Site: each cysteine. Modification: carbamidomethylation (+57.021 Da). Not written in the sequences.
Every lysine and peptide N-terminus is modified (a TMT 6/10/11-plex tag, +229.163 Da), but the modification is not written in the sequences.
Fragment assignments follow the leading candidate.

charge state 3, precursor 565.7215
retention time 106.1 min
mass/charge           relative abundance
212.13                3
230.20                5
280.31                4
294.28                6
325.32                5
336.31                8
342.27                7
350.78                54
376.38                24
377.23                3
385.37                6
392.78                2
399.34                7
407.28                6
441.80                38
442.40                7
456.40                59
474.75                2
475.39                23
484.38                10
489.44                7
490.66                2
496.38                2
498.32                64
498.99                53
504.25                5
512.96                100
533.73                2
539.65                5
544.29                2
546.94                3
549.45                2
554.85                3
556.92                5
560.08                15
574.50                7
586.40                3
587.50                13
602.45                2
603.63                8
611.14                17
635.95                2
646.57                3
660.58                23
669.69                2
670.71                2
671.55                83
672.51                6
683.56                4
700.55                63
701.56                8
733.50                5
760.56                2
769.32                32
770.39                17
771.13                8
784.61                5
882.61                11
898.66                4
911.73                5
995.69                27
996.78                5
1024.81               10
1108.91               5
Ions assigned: 376.38 = y1 +K; 475.39 = y2 +V; 574.50 = y3 +V; 671.55 = y4 +P; 336.31 = y4++; 784.61 = y5 +L; 898.66 = y6 +N; 995.69 = y7 +P; 498.32 = y7++; 1108.91 = y8 +I; 554.85 = y8++; 587.50 = b1 +K; 294.28 = b1++; 700.55 = b2 +I; 350.78 = b2++; 399.34 = b3++ +P; 911.73 = b4 +N; 456.40 = b4++; 1024.81 = b5 +L; 512.96 = b5++; 611.14 = b7++ +PV; 660.58 = b8++ +V; 683.56 = b2-NH3; 560.08 = prec-H2O+++; 377.23 = y1 M+1; 701.56 = b2 M+1; 996.78 = y7 M+1
Hits:
1. KIPNLPVVK, probability 40%
2. KPINLPVVK, probability 35%
Measured neutral mass: 1694.143 Da

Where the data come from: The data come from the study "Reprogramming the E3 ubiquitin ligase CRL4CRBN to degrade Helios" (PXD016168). Source species: Homo sapiens. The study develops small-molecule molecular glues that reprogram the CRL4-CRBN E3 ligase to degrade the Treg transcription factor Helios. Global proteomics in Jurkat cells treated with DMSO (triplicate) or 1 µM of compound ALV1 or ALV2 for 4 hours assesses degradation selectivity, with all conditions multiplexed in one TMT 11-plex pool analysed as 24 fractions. Experimental condition: run type: fraction series; strain: Jurkat; material: cells; health: T-cell acute lymphoblastic leukemia cell line; time: 4 hours; tmt channels: vehicle (DMSO) x3, ALV1 1 µM, ALV2 1 µM; fraction: 18. Protease for the digest: trypsin. Mass spectrometer: Orbitrap Fusion Lumos. Fragmentation method: CID. The fragment scans are low resolution (about ±0.5 m/z).